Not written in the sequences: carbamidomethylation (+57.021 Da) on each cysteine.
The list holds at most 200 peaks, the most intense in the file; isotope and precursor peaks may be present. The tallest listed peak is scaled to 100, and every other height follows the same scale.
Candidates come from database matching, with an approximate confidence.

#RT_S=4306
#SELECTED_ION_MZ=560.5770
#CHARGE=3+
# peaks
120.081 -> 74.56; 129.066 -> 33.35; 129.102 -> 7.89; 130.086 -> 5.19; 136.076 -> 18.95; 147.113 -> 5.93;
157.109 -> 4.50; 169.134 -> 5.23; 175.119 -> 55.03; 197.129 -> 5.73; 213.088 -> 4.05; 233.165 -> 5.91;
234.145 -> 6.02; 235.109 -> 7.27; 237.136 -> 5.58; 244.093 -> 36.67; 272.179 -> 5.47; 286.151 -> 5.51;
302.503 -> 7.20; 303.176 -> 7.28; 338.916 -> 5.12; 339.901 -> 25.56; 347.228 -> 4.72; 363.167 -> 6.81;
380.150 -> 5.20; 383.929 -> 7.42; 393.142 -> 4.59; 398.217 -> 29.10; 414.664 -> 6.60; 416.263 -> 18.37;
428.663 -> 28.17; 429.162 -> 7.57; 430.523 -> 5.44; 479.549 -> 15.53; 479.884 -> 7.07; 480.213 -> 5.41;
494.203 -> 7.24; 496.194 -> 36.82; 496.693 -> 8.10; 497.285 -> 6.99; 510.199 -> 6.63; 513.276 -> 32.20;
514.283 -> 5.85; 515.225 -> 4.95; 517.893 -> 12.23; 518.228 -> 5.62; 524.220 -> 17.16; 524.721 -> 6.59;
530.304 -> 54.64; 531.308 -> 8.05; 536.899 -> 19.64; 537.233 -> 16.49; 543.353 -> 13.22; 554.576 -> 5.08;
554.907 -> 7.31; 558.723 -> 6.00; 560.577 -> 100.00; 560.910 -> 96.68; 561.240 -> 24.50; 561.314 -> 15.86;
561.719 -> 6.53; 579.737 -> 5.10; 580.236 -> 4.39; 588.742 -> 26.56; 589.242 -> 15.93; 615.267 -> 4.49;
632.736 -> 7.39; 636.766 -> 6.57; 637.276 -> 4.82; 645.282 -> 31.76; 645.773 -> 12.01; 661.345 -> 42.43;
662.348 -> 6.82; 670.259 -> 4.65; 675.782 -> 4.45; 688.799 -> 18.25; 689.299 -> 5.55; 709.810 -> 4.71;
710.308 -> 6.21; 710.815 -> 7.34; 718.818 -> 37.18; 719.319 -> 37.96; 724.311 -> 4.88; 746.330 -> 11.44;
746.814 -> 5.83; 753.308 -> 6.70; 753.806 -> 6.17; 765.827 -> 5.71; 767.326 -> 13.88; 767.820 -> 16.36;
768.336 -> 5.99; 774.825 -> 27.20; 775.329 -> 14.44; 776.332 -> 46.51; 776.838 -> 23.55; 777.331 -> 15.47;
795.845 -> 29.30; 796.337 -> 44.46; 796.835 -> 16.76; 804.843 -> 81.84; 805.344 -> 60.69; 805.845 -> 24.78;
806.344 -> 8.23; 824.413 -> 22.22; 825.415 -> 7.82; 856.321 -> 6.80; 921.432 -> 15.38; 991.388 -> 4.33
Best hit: AGDFLEANYMNLQR and a calcium ion in place of two protons (+37.947 Da), position not fixed by the fragments (0.90)
Measured neutral mass: 1678.709 Da
Assigned peaks: 560.577 precursor^3+, 560.910 precursor^3+ isotope, 804.843 y13^2+, 120.081 Imm-F, 805.344 y13^2+ isotope, 175.119 y1, 530.304 y4, 776.332 y12^2+, 796.337 y13-NH3^2+, 661.345 y5, 719.319 y11^2+ isotope, 718.818 y11^2+, 244.093 b3, 129.066 b2, 513.276 y4-NH3, 645.282 y10^2+, 795.845 y13-H2O^2+, 588.742 y9^2+, 805.845 y13^2+ 2nd isotope, 561.240 precursor^3+ 2nd isotope, 776.838 y12^2+ isotope, 824.413 y6, 536.899 y13^3+, 136.076 Imm-Y, 416.263 y3, 796.835 y13-NH3^2+ isotope, 537.233 y13^3+ isotope, 767.820 y12-NH3^2+, 589.242 y9^2+ isotope, 479.549 y11^3+, 921.432 y7-NH3, 767.326 y12-H2O^2+, 517.893 y12^3+, 806.344 y13^2+ 3rd isotope, 531.308 y4 isotope, 825.415 y6 isotope, 710.815 y11-NH3^2+ isotope, 554.907 precursor-NH3^3+, 303.176 y2, 479.884 y11^3+ isotope, 662.348 y5 isotope, 856.321 b8, 636.766 y10-NH3^2+, 710.308 y11-NH3^2+, 514.283 y4-NH3 isotope, 518.228 y12^3+ isotope, 286.151 y2-NH3, 579.737 y9-H2O^2+, 554.576 precursor-H2O^3+, 709.810 y11-H2O^2+, 157.109 y1-H2O, 580.236 y9-H2O^2+ isotope

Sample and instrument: Taxon: Homo sapiens. Plasma depleted of six abundant proteins (Hu6 affinity cartridge), short SDS-PAGE migration, single band excised, trypsin digestion, label-free LC-MS/MS on Q Exactive HF. Experimental condition: material: depleted plasma; treatment: adalimumab; clinical group: axial spondyloarthritis, non-responder. Digestion was done with trypsin. The experiment used Q Exactive HF as its mass spectrometer.